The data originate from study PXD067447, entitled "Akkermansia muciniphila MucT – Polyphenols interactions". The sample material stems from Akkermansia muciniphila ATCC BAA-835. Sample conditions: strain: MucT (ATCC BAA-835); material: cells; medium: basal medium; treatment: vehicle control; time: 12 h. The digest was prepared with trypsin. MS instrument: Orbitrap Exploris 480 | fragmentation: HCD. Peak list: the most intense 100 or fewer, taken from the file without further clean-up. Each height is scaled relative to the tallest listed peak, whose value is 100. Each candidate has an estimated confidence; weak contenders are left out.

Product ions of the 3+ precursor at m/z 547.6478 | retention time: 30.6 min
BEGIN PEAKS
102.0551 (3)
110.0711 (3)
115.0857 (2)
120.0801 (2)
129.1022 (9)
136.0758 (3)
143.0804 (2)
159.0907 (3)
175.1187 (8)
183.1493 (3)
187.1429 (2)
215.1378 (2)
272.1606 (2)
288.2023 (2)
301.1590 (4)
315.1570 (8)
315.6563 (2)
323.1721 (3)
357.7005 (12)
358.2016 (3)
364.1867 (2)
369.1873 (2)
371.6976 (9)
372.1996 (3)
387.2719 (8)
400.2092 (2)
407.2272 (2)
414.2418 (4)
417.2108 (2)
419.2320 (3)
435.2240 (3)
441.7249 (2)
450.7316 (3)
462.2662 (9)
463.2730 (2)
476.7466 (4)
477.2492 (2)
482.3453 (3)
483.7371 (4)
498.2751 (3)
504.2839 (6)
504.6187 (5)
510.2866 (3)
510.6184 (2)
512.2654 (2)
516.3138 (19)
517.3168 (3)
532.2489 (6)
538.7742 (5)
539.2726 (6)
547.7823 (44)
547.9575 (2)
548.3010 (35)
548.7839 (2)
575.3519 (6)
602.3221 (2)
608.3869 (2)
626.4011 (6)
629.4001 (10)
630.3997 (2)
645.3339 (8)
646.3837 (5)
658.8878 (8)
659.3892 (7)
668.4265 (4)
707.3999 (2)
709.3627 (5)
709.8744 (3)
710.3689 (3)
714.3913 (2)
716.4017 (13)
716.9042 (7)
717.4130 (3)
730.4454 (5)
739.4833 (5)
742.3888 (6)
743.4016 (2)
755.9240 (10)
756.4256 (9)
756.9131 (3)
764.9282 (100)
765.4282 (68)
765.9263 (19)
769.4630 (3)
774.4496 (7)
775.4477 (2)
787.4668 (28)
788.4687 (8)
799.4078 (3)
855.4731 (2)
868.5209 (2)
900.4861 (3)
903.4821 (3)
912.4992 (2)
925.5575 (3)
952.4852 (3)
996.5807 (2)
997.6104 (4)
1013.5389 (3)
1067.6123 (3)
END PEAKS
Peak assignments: 175.1187 (y1 +R), 288.2023 (y2 +I), 602.3221 (y5 +DQA), 482.3453 (b4), 668.4265 (b5 +W), 742.3888 (y7-H2O), 371.6976 (y7-H2O++), 159.0907 (imm. W), 372.1996 (y7-H2O++ isotope)
Potential peptides:
  IRLVWVNSADQAIR	0.90
Elemental formula: C73H121N23O20; Calculated mass: 1639.9158 Da; Matched intensity: 6%
Another precursor seems to contribute: RVLLGSLEGAAITSVR (3+, m/z 547.99): 462.2662 (y4), 575.3519 (y5), 626.4011 (b6), 646.3837 (y6), 739.4833 (b7), 774.4496 (y8), 868.5209 (b8), 903.4821 (y9), 996.5807 (b10)